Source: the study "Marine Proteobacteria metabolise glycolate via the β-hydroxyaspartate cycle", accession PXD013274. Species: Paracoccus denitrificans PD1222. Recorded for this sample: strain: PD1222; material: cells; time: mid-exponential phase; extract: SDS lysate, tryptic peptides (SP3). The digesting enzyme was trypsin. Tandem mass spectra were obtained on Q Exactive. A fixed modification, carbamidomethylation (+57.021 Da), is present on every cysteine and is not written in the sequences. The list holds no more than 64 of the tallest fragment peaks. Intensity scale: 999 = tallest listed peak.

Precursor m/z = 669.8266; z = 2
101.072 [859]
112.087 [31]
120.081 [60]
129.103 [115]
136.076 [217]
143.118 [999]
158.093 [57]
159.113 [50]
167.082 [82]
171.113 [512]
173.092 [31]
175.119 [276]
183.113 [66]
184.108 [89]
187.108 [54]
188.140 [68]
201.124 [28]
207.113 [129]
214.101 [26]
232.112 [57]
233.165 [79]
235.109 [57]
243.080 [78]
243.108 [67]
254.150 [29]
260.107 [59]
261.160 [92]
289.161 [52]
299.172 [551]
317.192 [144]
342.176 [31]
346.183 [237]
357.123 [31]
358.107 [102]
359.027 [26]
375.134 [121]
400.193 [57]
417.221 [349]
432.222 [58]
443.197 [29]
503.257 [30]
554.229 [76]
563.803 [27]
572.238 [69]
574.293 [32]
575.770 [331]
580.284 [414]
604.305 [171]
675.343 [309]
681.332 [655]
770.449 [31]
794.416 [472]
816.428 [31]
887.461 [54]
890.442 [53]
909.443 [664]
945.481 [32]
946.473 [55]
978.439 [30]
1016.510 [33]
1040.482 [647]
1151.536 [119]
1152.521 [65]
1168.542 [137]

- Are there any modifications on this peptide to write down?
  No reportable modification.

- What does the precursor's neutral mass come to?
  1337.639 Da, calculated as (m/z − 1.00728) × 2.

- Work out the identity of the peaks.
  175.119 is y1 +R, 289.161 is y2 +N, 346.183 is y3 +G, 417.221 is y4 +A, 580.284 is y5 +Y, 681.332 is y6 +T, 794.416 is y7 +L, 909.443 is y8 +D, 1040.482 is y9 +M, 1168.542 is y10 +Q, 171.113 is b2 +GI, 299.172 is b3 +Q, 158.093 is y1-NH3, 400.193 is y4-NH3, 575.770 is y10-H2O 2+, 143.118 is a2, 232.112 is int QM-CO, 243.108 is int AGN, 260.107 is int QM, 375.134 is int QMD, 101.072 is immonium Q, 112.087 is immonium R-NH3, 136.076 is immonium Y

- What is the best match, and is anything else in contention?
  #1 GIQMDLTYAGNR [99%]
Likely co-fragmented peptide: AYSNQVQVVAGNVATADAAR [z=3] - 235.109 is b2, 317.192 is y3, 432.222 is y4, 503.257 is y5, 604.305 is y6, 675.343 is y7, 890.442 is b8, 945.481 is y10, 1016.510 is y11